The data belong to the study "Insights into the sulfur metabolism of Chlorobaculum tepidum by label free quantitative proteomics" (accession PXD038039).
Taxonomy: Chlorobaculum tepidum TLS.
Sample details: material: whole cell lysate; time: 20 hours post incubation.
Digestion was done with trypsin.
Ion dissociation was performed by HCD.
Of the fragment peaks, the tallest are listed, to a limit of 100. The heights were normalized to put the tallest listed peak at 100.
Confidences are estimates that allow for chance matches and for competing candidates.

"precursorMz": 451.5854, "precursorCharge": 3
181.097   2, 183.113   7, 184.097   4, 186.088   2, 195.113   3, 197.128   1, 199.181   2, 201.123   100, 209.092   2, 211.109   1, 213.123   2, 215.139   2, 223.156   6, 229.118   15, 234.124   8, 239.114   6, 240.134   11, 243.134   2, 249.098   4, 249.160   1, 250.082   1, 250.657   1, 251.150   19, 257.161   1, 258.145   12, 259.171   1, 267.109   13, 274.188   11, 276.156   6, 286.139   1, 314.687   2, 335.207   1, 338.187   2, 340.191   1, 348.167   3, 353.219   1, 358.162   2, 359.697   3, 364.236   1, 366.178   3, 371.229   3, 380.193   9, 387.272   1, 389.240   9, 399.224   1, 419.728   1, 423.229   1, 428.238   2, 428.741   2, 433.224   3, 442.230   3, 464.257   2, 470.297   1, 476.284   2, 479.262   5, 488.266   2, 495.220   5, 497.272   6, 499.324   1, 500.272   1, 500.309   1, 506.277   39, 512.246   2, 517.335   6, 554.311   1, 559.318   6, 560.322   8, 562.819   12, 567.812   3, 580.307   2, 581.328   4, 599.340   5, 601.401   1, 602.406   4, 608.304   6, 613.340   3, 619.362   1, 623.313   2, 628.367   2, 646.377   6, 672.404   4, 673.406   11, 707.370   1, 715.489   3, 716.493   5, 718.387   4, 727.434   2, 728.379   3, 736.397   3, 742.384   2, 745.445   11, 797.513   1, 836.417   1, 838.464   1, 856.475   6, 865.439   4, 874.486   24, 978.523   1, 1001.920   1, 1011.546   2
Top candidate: DLIHEVEKLEK - confident
Mods: none | Calculated mass: 1351.7347 Da | Error: -0.3 ppm | Cleavages seen: 9 of 10 | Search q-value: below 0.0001 | Order taken from the database: E10-K11
Interpreted peaks: 201.123 (a2), 506.277 (y8(2+)), 874.486 (y7), 251.150 (int. IH), 229.118 (b2), 267.109 (int. HE), 258.145 (y2-18), 562.819 (y9(2+)), 745.445 (y6), 240.134 (b4(2+)), 380.193 (int. IHE), 389.240 (y3), 276.156 (y2), 608.304 (b5), 223.156 (int. IH-28), 646.377 (y5), 856.475 (y7-18), 239.114 (int. HE-28), 517.335 (y4), 497.272 (y8-18(2+)), 495.220 (int. HEVE), 479.262 (b4), 249.098 (int. HE-18), 366.178 (int. HEV), 348.167 (int. HEV-18), 371.229 (y3-18), 628.367 (y5-18), 243.134 (int. LE), 580.307 (a5), 314.687 (y5-18(2+)), 1011.546 (y8), 428.741 (y7-18(2+)), 215.139 (int. LE-28), 358.162 (int. EVE), 727.434 (y6-18), 499.324 (y4-18), 500.272 (int. EKLE), 259.171 (y4(2+)), 707.370 (b6), 619.362 (y10(2+)), 211.109 (b2-18), 836.417 (b7), 470.297 (int. VEKL), 554.311 (y9-17(2+)), 250.657 (y4-17(2+)), 500.309 (y4-17), 364.236 (int. LIH)